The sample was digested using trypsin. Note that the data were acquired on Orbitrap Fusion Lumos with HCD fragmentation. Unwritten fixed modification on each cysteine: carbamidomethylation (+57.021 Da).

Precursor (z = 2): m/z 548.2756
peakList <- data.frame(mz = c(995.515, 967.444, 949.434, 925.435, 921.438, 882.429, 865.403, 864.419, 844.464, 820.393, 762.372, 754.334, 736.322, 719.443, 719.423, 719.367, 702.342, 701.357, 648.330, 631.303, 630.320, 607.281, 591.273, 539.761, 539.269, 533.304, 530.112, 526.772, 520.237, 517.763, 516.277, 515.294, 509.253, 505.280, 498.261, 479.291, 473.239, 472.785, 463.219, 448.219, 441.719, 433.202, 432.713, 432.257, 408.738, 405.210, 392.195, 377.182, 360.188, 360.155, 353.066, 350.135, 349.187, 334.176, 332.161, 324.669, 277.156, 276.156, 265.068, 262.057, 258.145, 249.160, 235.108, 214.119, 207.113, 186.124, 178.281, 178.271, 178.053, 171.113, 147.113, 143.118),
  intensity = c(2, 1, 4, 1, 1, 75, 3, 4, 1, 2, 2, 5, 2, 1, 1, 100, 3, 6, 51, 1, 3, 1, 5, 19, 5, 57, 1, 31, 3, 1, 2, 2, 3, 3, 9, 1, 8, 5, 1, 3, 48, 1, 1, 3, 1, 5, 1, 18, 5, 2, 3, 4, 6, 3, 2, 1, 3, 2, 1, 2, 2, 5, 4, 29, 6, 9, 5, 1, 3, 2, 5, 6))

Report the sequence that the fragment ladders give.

For precursor m/z 548.2756 and charge 2+: neutral mass 1094.537 Da.

From a start of water plus a proton (19.018), the y ions read from the C-terminal end:
y1 147.113: +128.095 = K
y2 276.156: +129.043 = E
y3 432.257: +156.101 = R
y4 533.304: +101.047 = T
y5 648.330: +115.026 = D
y6 719.367: +71.037 = A
y7 882.429: +163.062 = Y
y8 995.515: +113.086 = L/I
From the last y ion up to MH+: 100.03 = G with the terminal +43.01

b-ion ladder, read starting at the N-terminus, from a single proton (1.007):
b2 214.119: +213.112 = a gap, perhaps G + R, or N + V
b3 377.182: +163.063 = Y
b4 448.219: +71.037 = A
b 820.393: +372.174 = maybe W + W
b 949.434: +129.041 = E
Last b ion to whole peptide (MH+, less water): 128.10 = K

The match is the peptide [Carbamyl]-GLYADTREK. Its calculated mass is 1094.536 Da. Note that the steps do not separate L from I.

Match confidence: 0.85
Fragment ions: y1 = 147.113 | a2 = 186.124 | internal YA-CO = 207.113 | b2 = 214.119 | internal YA = 235.108 | internal LY-CO = 249.160 | y2-H2O = 258.145 | y2 = 276.156 | internal LY = 277.156 | y5++ = 324.669 | a3 = 349.187 | internal YAD = 350.135 | y6++ = 360.188 | b3 = 377.182 | y3 = 432.257 | y7-H2O++ = 432.713 | y7-NH3++ = 433.202 | y7++ = 441.719 | b4 = 448.219 | internal LYAD = 463.219 | y8++ = 498.261 | y4-H2O = 515.294 | y4-NH3 = 516.277 | y4 = 533.304 | p-H2O++ = 539.269 | p-NH3++ = 539.761 | y5-H2O = 630.320 | y5-NH3 = 631.303 | y5 = 648.330 | y6-H2O = 701.357 | y6-NH3 = 702.342 | y6 = 719.367 | b7 = 820.393 | y7-H2O = 864.419 | y7-NH3 = 865.403 | y7 = 882.429 | a8 = 921.438 | b8 = 949.434 | y8 = 995.515